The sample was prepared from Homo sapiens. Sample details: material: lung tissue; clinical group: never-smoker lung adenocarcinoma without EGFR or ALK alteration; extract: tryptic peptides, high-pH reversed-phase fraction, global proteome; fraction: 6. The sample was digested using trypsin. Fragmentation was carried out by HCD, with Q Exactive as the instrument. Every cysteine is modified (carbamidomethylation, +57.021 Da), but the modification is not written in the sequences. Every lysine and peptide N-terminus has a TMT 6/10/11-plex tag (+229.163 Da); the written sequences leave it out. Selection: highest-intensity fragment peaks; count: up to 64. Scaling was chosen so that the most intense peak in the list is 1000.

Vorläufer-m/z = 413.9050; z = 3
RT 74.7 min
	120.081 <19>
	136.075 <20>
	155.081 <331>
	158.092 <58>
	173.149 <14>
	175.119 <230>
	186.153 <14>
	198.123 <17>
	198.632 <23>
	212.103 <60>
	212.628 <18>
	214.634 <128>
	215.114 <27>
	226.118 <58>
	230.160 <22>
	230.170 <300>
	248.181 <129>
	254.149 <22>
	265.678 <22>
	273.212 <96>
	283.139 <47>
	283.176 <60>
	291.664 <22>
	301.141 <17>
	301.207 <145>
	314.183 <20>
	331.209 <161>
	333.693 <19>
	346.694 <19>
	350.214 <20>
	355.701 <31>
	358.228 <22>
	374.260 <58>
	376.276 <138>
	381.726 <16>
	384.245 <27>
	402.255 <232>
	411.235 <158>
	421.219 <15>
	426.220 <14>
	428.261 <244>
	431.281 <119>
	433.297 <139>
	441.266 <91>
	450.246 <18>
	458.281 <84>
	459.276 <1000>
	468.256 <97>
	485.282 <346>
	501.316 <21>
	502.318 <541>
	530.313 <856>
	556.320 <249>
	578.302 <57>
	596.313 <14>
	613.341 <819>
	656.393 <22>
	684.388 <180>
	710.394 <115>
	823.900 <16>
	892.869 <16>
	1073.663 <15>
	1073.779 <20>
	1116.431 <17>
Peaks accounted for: int(PG) at 155.081, y1-17 at 158.092, y1 at 175.119, int(GPG) at 212.103, y4(2+) at 214.634, int(GAP) at 226.118, tag ion at 230.170, int(PGV) at 254.149, a1 at 273.212, int(GAPG) at 283.139, b1 at 301.207, y3-17 at 314.183, y3 at 331.209, y8(2+) at 355.701, a2 at 374.260, b2-18 at 384.245, b2 at 402.255, y4-17 at 411.235, y4 at 428.261, a3 at 431.281, b3-18 at 441.266, b3 at 459.276, y5-17 at 468.256, y5 at 485.282, a4 at 502.318, b4 at 530.313, y6 at 556.320, y7-17 at 596.313, y7 at 613.341, a6 at 656.393, b6 at 684.388, y8 at 710.394
Candidate: ATGAPGAGPGVR 0.99
Modifications: only the fixed ones
Theoretical neutral mass: 1238.6934 Da
Mass error: -0.2 ppm
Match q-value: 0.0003
Protein's organism: Homo sapiens
Residues whose order the peaks leave open: G10-V11